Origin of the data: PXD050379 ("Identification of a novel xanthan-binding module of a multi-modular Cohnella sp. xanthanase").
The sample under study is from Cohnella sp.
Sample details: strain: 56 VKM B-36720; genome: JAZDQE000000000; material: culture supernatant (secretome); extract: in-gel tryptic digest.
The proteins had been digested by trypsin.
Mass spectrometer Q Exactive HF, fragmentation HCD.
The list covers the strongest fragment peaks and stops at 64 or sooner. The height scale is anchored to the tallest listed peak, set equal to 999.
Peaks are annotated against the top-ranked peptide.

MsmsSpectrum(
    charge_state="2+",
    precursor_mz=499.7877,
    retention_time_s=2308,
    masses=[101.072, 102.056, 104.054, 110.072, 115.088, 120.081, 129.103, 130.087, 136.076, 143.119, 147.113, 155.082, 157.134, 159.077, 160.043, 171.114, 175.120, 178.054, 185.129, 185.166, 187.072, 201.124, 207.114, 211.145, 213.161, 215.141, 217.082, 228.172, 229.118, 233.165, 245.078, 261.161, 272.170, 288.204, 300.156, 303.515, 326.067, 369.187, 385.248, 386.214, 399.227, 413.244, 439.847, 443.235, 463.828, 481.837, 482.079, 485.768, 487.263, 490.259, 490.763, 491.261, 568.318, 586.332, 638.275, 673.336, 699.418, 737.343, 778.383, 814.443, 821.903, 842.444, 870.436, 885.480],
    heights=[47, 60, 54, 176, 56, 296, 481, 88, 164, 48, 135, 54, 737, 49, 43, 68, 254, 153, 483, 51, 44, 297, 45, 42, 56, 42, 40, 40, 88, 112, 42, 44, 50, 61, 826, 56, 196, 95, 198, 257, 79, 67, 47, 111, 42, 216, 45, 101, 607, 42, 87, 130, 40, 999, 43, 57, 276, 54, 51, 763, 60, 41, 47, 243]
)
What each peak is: {"586.33": "y5", "300.16": "b3", "814.44": "y7", "157.13": "a2", "487.26": "y4", "185.13": "b2", "201.12": "internal VT", "699.42": "y6", "386.21": "y3", "175.12": "y1", "885.48": "y8", "385.25": "a4", "369.19": "y3-NH3", "229.12": "internal DI", "399.23": "internal ADIV", "413.24": "b4", "213.16": "internal IV", "185.17": "internal IV-CO", "159.08": "internal AD-CO", "187.07": "internal AD", "568.32": "y5-H2O"}
Match: LADIVTPNR - 99%
Modifications: none; Formula: C43H75N13O14; Theoretical neutral mass: 997.5556 Da; Cleavages seen: 7 of 8; Precursor neutral mass: 997.561 Da; Residues whose order the peaks leave open: P7-N8